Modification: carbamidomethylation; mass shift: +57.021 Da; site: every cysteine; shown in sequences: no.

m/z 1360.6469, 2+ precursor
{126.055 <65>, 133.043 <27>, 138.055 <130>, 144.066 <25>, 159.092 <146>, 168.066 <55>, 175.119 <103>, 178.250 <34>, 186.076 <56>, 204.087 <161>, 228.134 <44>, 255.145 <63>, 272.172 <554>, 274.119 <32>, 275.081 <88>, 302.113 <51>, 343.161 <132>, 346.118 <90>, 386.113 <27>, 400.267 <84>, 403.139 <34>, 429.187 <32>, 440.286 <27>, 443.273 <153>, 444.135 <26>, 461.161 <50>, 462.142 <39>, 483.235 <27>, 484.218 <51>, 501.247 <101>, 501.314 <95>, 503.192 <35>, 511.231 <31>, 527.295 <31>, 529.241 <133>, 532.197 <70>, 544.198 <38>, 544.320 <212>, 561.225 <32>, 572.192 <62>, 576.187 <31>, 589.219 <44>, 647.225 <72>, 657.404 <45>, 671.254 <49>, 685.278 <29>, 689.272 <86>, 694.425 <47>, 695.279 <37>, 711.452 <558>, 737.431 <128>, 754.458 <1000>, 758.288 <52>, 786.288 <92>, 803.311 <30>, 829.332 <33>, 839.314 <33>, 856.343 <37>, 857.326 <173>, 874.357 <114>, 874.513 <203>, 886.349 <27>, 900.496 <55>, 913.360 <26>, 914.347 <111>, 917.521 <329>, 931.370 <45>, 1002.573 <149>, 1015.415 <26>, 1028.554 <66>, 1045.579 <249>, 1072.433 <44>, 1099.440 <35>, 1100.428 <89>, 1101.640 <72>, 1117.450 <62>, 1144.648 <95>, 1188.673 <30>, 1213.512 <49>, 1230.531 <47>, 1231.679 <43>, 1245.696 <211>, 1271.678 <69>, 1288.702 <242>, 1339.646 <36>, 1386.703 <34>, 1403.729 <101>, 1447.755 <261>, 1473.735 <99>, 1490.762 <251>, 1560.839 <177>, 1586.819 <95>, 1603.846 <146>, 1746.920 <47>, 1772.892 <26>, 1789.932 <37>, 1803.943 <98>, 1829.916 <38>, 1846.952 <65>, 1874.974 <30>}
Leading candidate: GGLDWCNAGWLSDGSVQYPITK(+43.01)PR (90%)
Modified residues: carbamylation on K22
Elemental formula: C120H178N34O37S
Explained intensity: 66%
Bonds covered: 21 of 23
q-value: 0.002
From protein: Hyaluronan and proteoglycan link protein 1 (HAPLN1, P10915)
Residues: 200-223
Species: Homo sapiens
Measured neutral mass: 2719.279 Da
Identified fragments:
* 133.043 = C(cam) immonium
* 159.092 = W immonium
* 175.119 = y1
* 228.134 = b3
* 255.145 = y2-NH3
* 272.172 = y2
* 274.119 = int. DW-CO
* 275.081 = int. CN
* 302.113 = int. DW
* 343.161 = b4
* 346.118 = int. CNA
* 403.139 = int. CNAG
* 429.187 = int. NAGW
* 443.273 = y3
* 461.161 = int. WCN
* 462.142 = int. DWC
* 501.247 = a5
* 511.231 = b5-H2O
* 527.295 = y4-NH3
* 529.241 = b5
* 532.197 = int. WCNA
* 544.320 = y4
* 576.187 = int. DWCN
* 657.404 = y5
* 689.272 = b6
* 737.431 = y6-NH3
* 754.458 = y6
* 786.288 = b7-NH3
* 803.311 = b7
* 856.343 = b8-H2O
* 857.326 = b8-NH3
* 874.357 = b8
* 900.496 = y7-NH3
* 913.360 = b9-H2O
* 914.347 = b9-NH3
* 917.521 = y7
* 931.370 = b9
* 1028.554 = y8-NH3
* 1045.579 = y8
* 1099.440 = b10-H2O
* 1100.428 = b10-NH3
* 1117.450 = b10
* 1144.648 = y9
* 1213.512 = b11-NH3
* 1230.531 = b11
* 1231.679 = y10
* 1271.678 = y11-NH3
* 1288.702 = y11
* 1386.703 = y12-NH3
* 1403.729 = y12
* 1473.735 = y13-NH3
* 1490.762 = y13
* 1586.819 = y14-NH3
* 1603.846 = y14
* 1772.892 = y15-NH3
* 1789.932 = y15
* 1829.916 = y16-NH3
* 1846.952 = y16

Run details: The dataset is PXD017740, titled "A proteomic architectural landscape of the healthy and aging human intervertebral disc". The sample derives from Homo sapiens. Recorded for this sample: material: intervertebral disc; extract: 4M guanidine hydrochloride extract, tryptic peptides; fraction: high pH reversed-phase fraction 2. The protease here was trypsin. Tandem mass spectra were obtained on Orbitrap Fusion Lumos by means of HCD fragmentation.